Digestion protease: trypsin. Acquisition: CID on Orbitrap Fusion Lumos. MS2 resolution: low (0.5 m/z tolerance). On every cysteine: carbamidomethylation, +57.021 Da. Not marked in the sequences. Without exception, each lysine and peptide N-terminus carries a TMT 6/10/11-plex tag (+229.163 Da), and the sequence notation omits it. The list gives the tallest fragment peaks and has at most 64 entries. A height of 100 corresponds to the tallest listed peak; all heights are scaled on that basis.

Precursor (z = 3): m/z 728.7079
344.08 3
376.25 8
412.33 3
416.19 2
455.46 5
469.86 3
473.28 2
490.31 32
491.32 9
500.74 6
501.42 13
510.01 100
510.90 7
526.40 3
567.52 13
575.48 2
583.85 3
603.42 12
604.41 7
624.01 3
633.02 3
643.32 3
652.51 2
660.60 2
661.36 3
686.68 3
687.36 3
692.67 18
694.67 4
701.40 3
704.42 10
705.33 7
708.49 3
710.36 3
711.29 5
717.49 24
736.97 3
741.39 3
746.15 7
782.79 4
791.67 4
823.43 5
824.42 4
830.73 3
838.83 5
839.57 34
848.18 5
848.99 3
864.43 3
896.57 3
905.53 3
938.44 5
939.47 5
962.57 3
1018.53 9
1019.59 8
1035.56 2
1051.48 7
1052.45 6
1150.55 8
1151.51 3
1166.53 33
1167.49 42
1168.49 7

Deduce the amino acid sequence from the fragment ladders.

The precursor has m/z 728.7079 and charge 3+, which gives a neutral mass of 2183.102 Da.

Reading the y ions from the C-terminus, with water plus a proton (19.018) as the start:
y1 376.25: +357.23 = K(+229.16)
y2 490.31: +114.06 = N
y3 603.42: +113.11 = L/I
y4 704.42: +101.00 = T
y5 864.43: +160.01 = C(+57.02)
y7 1018.53: +154.10 = perhaps G + P (order unknown)
Remaining mass between the last y ion and MH+: 1165.58 = a gap, left open

b ladder from the N-terminus, baseline proton = 1.007:
b ion 710.36: +709.35 = a gap, left open
b ion 823.43: +113.07 = L/I
b ion 938.44: +115.01 = D
b ion 1051.48: +113.04 = L/I
b ion 1166.53: +115.05 = D

So far the sequence reads {709.35}LDLD{154.10}CTLNK, with masses in place of the unread parts. L is written for L/I.

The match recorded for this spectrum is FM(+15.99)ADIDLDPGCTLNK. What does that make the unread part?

Gap 709.35 -> (+229.16)-FM(+15.99)AD (709.331)
Gap 154.10 -> PG (154.074)
Peptide mass: 2183.101 Da (calculated).

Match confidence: 99%
Identified fragments: 376.25 is y1, 473.28 is y2-NH3, 490.31 is y2, 491.32 is y2+i, 510.01 is y7²⁺, 567.52 is y8²⁺, 583.85 is b8²⁺, 603.42 is y3, 687.36 is y4-NH3, 704.42 is y4, 710.36 is b4, 823.43 is b5, 864.43 is y5, 938.44 is b6, 1018.53 is y7, 1051.48 is b7, 1166.53 is b8